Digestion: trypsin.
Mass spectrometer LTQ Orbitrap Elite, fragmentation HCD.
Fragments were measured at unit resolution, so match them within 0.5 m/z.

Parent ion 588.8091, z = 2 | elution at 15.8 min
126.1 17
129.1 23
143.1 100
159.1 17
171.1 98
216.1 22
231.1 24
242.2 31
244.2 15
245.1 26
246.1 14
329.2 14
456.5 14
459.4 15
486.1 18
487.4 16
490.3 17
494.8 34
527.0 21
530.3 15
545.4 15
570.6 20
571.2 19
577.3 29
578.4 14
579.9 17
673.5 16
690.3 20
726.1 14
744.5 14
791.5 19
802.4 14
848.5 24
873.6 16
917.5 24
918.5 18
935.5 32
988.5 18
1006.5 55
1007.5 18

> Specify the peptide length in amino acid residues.
12 residues.

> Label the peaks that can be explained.
a2 143.1
b2 171.1
b3 242.2
y2-H2O 245.1
b4 329.2
y9-H2O++ or a6 459.4
b6 487.4
y4 490.3
y10-H2O++ 494.8
y5 577.3
y5 isotope 578.4
parent-H2O++ 579.9
y6 690.3
y7 791.5
y8 848.5
y9-H2O 917.5
y9 935.5
y10-H2O 988.5
y10 1006.5
y10 isotope 1007.5

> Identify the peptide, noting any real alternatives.
AVASGTISKVED [firm]

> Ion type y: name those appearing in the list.
y4, y5, y6, y7, y8, y9 and y10.

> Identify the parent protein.
Peptidase M23 (Ccel_0282, B8I589, Ruminiclostridium cellulolyticum), residues 165 to 176.

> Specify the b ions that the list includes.
b2, b3, b4 and b6.